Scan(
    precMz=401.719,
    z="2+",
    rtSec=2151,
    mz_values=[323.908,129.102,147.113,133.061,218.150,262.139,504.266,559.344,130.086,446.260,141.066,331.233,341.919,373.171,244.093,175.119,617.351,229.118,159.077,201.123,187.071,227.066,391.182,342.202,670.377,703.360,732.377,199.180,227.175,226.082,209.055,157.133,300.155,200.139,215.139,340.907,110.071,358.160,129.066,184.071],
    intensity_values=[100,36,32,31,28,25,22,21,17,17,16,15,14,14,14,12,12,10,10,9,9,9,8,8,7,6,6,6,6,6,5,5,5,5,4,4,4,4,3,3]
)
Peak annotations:
* 147.113 = y1 +K
* 218.150 = y2 +A
* 331.233 = y3 +I
* 446.260 = y4 +D
* 559.344 = y5 +L
* 244.093 = b2 +DQ
* 129.102 = y1-H2O
* 130.086 = y1-NH3
* 200.139 = y2-H2O
* 201.123 = y2-NH3
* 670.377 = y6-NH3
* 226.082 = b2-H2O
* 227.066 = b2-NH3
* 342.202 = internal LDI
Potential peptides: {"DQLDIAK": "99%"}
Chemical formula: C34H59N9O13 | Cleavages seen: 5 of 6 | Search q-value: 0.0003 | Protein: Tetratricopeptide repeat protein 27 (TTC27, Q6P3X3) | Protein's organism: Homo sapiens | Order not fixed by the main ion series: D1-Q2
Probably co-isolated: ADILEDK (2+, m/z 402.21): b2 187.071, y2 262.139, b3 300.155, y3 391.182, y4 504.266, y5 617.351, y6 732.377

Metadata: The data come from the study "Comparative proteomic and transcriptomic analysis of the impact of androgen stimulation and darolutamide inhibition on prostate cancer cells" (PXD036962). The sample was prepared from Homo sapiens. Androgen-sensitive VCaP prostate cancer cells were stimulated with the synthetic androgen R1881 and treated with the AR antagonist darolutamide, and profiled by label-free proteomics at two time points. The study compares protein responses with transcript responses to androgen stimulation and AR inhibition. Conditions of this sample: strain: VCaP; material: prostate cancer cell line. Digestion: trypsin. Spectra from Q Exactive Plus, fragmentation method HCD.